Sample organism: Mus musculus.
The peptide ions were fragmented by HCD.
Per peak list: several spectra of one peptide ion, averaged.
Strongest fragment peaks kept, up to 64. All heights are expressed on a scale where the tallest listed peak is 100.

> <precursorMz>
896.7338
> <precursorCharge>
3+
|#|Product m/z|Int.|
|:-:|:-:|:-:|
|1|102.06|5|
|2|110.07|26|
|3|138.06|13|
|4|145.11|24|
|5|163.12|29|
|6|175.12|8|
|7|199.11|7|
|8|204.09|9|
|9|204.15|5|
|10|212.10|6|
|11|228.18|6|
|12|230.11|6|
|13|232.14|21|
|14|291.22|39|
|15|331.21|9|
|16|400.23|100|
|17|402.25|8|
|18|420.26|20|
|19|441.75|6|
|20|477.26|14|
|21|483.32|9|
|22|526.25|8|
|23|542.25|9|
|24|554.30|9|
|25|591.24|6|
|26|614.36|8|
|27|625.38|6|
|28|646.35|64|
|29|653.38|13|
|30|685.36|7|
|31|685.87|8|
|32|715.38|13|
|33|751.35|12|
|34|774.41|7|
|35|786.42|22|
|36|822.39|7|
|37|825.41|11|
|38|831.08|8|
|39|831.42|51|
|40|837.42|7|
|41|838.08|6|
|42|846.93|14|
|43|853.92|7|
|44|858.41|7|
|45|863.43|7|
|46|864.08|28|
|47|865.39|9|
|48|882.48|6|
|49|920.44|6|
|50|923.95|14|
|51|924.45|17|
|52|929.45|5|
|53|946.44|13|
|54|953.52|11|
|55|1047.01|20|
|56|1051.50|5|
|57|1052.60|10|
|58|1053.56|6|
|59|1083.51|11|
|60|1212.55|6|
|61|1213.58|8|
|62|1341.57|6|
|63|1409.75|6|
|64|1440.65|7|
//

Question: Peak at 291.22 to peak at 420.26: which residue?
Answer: Peak-to-peak difference 129.04; matches glutamate (E), residue mass 129.04.

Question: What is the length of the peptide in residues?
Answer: 21 amino acid residues.

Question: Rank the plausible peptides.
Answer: (+144.10)-SVS(+79.97)PGVTQAVVEEHC(+57.02)AS(+79.97)PEEK(+144.10)
Certainty: 99%

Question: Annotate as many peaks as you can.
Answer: b3-H3PO4 400.23; y4 646.35; y1 291.22; prec-H3PO4^3+ 864.08; imm H 110.07; tag ion 145.11; y6-H3PO4 786.42; b1 232.14; y2 420.26; y18-H3PO4^2+ 1047.01; y7-H3PO4 946.44; b6-H3PO4 653.38; y5-H3PO4 715.38; b6 751.35; y8-H3PO4 1083.51; b9-H3PO4 953.52; b10-H3PO4 1052.60; b5-H3PO4 554.30; b2 331.21; y8-H3PO4^2+ 542.25; y2-H2O 402.25; b15-H3PO4^2+ 853.92; y11-H3PO4 1440.65; y15-H3PO4^2+ 920.44; TQ internal 230.11; b8-H3PO4 882.48; b13-H3PO4 1409.75; y8^2+ 591.24; y9-H3PO4 1212.55; y10-H3PO4 1341.57; TQ-H2O internal 212.10; imm E 102.06; b9 1051.50; a1 204.15

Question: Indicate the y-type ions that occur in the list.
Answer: y1, y2, y4 and y8.

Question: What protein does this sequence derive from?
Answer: Microtubule-associated protein 1B (Map1b, P14873), residues 1291 to 1311.